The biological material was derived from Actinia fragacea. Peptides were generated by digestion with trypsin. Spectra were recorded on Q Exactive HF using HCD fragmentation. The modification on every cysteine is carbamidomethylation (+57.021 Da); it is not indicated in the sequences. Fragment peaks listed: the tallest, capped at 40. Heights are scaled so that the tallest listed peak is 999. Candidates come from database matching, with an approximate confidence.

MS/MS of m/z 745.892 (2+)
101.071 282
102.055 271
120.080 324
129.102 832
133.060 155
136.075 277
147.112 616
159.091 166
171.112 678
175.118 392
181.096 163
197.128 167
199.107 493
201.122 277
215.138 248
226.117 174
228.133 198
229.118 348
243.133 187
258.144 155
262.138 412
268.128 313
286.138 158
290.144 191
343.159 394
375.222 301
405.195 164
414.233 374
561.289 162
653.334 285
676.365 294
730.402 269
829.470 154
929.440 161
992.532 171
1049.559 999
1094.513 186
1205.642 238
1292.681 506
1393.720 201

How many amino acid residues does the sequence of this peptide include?
It has 14 residues.

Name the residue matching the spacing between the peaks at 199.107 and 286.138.
Peak-to-peak difference 87.031; matches serine (S), residue mass 87.032.

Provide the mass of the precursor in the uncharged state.
Mass (neutral) 1489.769 Da, computed as (m/z − 1.00728) × 2.

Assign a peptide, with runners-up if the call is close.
{"PTSGVGYVQQVIDK": 0.99}

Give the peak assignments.
y1 +K = 147.112 | y2 +D = 262.138 | y3 +I = 375.222 | y6 +QQV = 730.402 | y7 +V = 829.470 | y8 +Y = 992.532 | y9 +G = 1049.559 | y11 +GV = 1205.642 | y12 +S = 1292.681 | y13 +T = 1393.720 | b2 +PT = 199.107 | b3 +S = 286.138 | b4 +G = 343.159 | y1-H2O = 129.102 | b2-H2O = 181.096 | b3-H2O = 268.128 | a2 = 171.112 | a3 = 258.144 | internal ID-CO = 201.122 | internal VQ = 228.133 | internal ID = 229.118 | imm Q = 101.071 | imm Y = 136.075

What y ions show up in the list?
y1, y2, y3, y6, y7, y8, y9, y11, y12 and y13.

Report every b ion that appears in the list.
b2, b3 and b4.

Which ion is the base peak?
The peak at m/z 1049.559 is the ion y9, which here means the last 9 residues (GYVQQVIDK), charge 1+.